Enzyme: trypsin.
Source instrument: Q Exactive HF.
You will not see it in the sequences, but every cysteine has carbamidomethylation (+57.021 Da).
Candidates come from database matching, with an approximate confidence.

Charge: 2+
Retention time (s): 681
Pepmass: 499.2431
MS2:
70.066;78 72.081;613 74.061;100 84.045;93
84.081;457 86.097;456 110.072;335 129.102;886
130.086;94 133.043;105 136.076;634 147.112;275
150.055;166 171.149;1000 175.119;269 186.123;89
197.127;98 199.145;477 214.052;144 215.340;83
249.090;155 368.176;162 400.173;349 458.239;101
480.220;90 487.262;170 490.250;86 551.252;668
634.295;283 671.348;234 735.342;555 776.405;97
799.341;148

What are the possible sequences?
* VVTM(+15.99)ASAM(+15.99)R (very strong)

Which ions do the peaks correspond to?
72.081 imm V, 74.061 imm T, 171.149 a2, 175.119 y1, 199.145 b2, 368.176 y7-CH4SO(2+), 400.173 y7(2+), 480.220 y4, 487.262 y5-CH4SO, 551.252 y5, 634.295 y6-CH4SO, 735.342 y7-CH4SO, 799.341 y7

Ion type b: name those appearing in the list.
b2.

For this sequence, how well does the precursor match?
m/z (calc) = 499.2439; error = -1.6 ppm.

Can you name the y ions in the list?
y1, y4, y5 and y7.